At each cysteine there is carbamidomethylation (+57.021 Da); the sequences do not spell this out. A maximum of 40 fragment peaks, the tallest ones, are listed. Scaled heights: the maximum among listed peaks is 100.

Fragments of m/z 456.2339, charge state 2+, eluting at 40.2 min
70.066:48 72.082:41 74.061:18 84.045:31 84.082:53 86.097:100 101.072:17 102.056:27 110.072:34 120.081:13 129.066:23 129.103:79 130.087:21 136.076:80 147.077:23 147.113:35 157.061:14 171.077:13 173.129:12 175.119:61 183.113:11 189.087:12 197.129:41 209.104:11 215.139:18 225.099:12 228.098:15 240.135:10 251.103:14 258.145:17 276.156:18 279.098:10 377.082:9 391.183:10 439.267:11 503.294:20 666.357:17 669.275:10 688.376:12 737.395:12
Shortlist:
#1 SSAYNTIR: 99%
Molecular formula: C38H62N12O14
Precursor mass error: +2.6 ppm
Intensity explained: 35%
Cleavages seen: 4 of 7
Peak annotations: 74.061 (imm. T) | 86.097 (imm. L/I) | 136.076 (imm. Y) | 147.077 (a2) | 157.061 (b2-H2O) | 175.119 (y1) | 228.098 (b3-H2O) | 503.294 (y4) | 666.357 (y5) | 737.395 (y6)

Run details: The proteins had been digested by trypsin. Instrument: Q Exactive, HCD.